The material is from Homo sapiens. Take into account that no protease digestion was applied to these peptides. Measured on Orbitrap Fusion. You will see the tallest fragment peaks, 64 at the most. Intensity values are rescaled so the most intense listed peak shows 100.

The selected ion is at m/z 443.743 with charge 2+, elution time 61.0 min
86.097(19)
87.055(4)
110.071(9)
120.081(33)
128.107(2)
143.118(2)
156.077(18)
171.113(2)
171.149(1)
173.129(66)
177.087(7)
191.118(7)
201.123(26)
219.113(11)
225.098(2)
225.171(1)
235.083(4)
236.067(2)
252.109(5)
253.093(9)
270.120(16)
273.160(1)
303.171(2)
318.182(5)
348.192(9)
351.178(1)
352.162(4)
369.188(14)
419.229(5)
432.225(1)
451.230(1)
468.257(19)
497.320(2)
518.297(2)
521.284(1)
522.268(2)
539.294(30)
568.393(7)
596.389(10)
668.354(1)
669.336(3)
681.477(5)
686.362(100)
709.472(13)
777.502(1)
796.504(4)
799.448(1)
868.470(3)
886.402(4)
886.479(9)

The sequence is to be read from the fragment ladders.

At charge 2+, a precursor m/z of 443.743 gives a neutral mass of 885.471 Da.

y series from the C-terminal end, starting value H2O + H+ (19.018):
y1 156.077: +137.059 = H
y2 270.120: +114.043 = N
y3 369.188: +99.068 = V
y4 468.257: +99.069 = V
y5 539.294: +71.037 = A
y6 686.362: +147.068 = F
y7 799.448: +113.086 = L/I
Step from the final y ion to the whole peptide (MH+): 87.03 = S

b ladder as read from the N-terminus, with a proton (1.007) as the base:
b2 201.123: +200.116 = possibly L/I + S, or T + V
b3 348.192: +147.069 = F
b4 419.229: +71.037 = A
b5 518.297: +99.068 = V
Remaining mass between the last b ion and MH+ - H2O: 350.17 = a gap, not read here

Peptide: SLFAVVNH | calculated mass: 885.471 Da. Caveat: nothing in these steps tells L from I.

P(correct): 99%
Fragment ions: 156.08 is y1, 270.12 is y2, 369.19 is y3, 468.26 is y4, 539.29 is y5, 686.36 is y6, 799.45 is y7, 201.12 is b2, 348.19 is b3, 419.23 is b4, 518.30 is b5, 252.11 is y2-H2O, 253.09 is y2-NH3, 351.18 is y3-H2O, 352.16 is y3-NH3, 451.23 is y4-NH3, 522.27 is y5-NH3, 669.34 is y6-NH3, 173.13 is a2, 886.48 is precursor, 143.12 is internal AV-CO, 171.11 is internal AV, 191.12 is internal FA-CO, 219.11 is internal FA, 318.18 is internal FAV, 86.10 is L/I immonium, 87.06 is N immonium, 110.07 is H immonium, 120.08 is F immonium
Likely co-fragmented peptide: RILGGVISA, charge 2, m/z 443.28; its peaks: 177.09 is y2, 497.32 is b5, 596.39 is b6, 709.47 is b7, 796.50 is b8